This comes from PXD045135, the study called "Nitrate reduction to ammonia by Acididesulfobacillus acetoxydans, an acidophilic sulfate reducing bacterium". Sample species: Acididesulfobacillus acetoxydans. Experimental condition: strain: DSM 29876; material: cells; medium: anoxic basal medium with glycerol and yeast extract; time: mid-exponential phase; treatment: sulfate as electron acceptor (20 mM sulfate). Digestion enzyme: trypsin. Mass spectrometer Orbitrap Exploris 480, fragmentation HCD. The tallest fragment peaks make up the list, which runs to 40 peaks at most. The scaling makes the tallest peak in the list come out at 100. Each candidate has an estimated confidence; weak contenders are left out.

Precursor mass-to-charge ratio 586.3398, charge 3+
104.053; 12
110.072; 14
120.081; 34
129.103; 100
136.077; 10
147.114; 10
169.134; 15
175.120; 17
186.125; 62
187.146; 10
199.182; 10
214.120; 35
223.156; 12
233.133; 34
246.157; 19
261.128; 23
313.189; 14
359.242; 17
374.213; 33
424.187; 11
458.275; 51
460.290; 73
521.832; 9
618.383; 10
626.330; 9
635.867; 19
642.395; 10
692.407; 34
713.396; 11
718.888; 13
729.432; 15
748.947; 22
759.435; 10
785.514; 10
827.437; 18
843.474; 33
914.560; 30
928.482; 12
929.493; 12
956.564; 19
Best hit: M[Oxidation]LIIGEKLNSAIPSVR - secure
Monoisotopic mass: 1755.9917 Da | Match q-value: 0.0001 | Protein: Pterin binding enzyme (DEACI_1429, A0A8S0XB51) | Protein positions: 1-16 | Organism: Acididesulfobacillus acetoxydans | Residues whose order the peaks leave open: M1-L2, G5-K7, A11-I12, P13-V15
Fragment matches: {"104.053": "imm M", "175.120": "y1", "233.133": "a2", "261.128": "b2", "313.189": "y6-NH3(2+)", "374.213": "b3", "458.275": "y4", "635.867": "y12(2+)", "642.395": "y6", "692.407": "y13(2+)", "729.432": "y7", "748.947": "y14(2+)", "843.474": "y8", "956.564": "y9"}